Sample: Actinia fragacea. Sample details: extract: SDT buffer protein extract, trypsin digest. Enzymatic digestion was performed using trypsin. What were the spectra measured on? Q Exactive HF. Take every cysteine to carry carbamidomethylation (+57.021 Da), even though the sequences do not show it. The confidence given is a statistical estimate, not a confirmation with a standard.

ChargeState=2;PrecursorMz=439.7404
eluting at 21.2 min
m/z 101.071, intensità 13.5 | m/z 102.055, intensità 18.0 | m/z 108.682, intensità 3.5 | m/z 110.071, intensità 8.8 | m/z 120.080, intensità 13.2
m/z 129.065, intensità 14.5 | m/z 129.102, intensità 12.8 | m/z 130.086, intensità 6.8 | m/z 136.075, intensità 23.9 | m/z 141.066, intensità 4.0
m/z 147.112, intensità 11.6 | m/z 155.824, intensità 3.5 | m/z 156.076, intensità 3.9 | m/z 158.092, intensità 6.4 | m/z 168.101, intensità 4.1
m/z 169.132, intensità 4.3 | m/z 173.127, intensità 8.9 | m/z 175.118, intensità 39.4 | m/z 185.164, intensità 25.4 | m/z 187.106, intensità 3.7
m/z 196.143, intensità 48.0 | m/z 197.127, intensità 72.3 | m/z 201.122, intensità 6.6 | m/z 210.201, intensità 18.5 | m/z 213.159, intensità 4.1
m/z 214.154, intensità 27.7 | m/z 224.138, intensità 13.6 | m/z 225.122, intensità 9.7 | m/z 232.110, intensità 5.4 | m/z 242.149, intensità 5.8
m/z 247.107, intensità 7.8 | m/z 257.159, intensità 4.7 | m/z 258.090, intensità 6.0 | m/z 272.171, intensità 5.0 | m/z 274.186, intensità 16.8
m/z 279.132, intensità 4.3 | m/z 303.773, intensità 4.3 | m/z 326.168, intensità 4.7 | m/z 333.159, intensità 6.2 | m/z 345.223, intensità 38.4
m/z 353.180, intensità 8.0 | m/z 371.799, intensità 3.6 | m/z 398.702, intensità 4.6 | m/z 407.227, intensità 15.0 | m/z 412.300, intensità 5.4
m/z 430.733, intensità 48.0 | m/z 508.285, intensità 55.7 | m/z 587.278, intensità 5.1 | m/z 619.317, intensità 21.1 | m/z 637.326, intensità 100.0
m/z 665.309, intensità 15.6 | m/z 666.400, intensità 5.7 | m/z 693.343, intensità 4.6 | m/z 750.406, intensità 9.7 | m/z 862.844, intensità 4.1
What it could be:
1. QIEYAVR - 0.99
Molecular formula: C39H63N11O12 | Error: +0.5 ppm | Share of listed intensity explained: 55% | Source protein: alanine transaminase (LOC116300404, A0A6P8ICA3)
Interpreted peaks: 101.071 = a_1, 102.055 = imm E, 136.075 = imm Y, 158.092 = y_1-NH3, 175.118 = y_1, 214.154 = a_2, 224.138 = b_2-H2O, 225.122 = b_2-NH3, 242.149 = b_2, 257.159 = y_2-NH3, 274.186 = y_2, 345.223 = y_3, 353.180 = b_3-H2O, 430.733 = precursor-H2O²⁺, 508.285 = y_4, 587.278 = b_5-H2O, 619.317 = y_5-H2O, 637.326 = y_5, 750.406 = y_6